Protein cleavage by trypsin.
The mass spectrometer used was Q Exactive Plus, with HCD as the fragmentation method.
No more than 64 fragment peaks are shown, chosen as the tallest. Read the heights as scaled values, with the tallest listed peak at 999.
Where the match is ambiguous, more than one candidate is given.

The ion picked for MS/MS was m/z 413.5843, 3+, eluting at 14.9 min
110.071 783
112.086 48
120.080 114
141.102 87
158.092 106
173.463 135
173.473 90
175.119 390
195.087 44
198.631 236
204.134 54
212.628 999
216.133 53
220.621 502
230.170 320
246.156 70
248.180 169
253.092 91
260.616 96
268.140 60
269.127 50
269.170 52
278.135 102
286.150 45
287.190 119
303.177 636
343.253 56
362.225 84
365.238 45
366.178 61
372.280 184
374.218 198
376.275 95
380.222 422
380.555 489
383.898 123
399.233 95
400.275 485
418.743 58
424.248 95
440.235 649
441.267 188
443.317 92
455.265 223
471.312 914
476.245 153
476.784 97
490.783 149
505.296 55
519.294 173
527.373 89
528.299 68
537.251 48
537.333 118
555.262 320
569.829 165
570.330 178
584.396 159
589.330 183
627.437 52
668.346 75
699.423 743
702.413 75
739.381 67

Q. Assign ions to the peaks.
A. imm(H) 110.071; imm(R-NH3) 112.086; y1-NH3 158.092; y1 175.119; b1++ 212.628; whole tag 230.170; b2++ 269.170; y2-H2O 286.150; b1 424.248; y4 476.245; b2 537.333; y5 589.330; y6 702.413

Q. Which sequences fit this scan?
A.
  (+229.16)-H(+57.02)LLLTAER | high, 90%